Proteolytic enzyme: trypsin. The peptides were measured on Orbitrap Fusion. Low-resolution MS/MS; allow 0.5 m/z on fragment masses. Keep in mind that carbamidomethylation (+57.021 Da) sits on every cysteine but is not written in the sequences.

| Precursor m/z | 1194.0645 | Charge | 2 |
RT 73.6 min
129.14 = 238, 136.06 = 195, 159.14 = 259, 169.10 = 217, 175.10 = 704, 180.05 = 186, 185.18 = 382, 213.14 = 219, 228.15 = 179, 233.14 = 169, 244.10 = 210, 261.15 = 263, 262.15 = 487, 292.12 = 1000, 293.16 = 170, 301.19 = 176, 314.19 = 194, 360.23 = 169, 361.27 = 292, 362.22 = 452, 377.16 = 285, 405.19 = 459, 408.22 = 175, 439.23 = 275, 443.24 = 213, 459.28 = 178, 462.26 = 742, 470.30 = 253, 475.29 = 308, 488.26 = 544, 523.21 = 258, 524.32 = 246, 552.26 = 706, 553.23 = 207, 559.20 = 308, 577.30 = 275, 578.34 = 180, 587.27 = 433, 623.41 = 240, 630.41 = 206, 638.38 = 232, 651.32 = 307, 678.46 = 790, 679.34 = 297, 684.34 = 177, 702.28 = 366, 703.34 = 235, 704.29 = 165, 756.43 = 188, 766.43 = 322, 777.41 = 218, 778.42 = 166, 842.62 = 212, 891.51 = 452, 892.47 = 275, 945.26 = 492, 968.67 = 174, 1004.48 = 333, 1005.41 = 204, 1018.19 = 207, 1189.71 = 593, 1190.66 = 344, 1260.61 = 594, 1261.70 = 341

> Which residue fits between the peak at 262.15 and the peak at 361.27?
Spacing 99.12 -> valine (V), residue mass 99.07.

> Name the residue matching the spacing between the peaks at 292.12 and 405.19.
Observed difference: 113.07. Matching residue: leucine or isoleucine (L/I). Residue mass: 113.08.

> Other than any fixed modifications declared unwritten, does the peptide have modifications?
Yes, the peptide carries oxidation on M3 and oxidation on M5.

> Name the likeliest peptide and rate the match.
  SGM[Oxidation]IM[Oxidation]VDPTYAGQLNVTDTVSR 0.99

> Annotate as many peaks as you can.
175.10 is y1; 262.15 is y2; 361.27 is y3; 462.26 is y4; 577.30 is y5; 678.46 is y6; 777.41 is y7; 891.51 is y8; 1004.48 is y9; 1189.71 is y11; 1260.61 is y12; 292.12 is b3; 405.19 is b4; 552.26 is b5; 651.32 is b6; 766.43 is b7; 244.10 is y2-H2O; 377.16 is a4; 623.41 is a6; 136.06 is Imm-Y; 553.23 is b5 13C; 679.34 is y6 13C; 892.47 is y8 13C; 1005.41 is y9 13C; 1190.66 is y11 13C; 1261.70 is y12 13C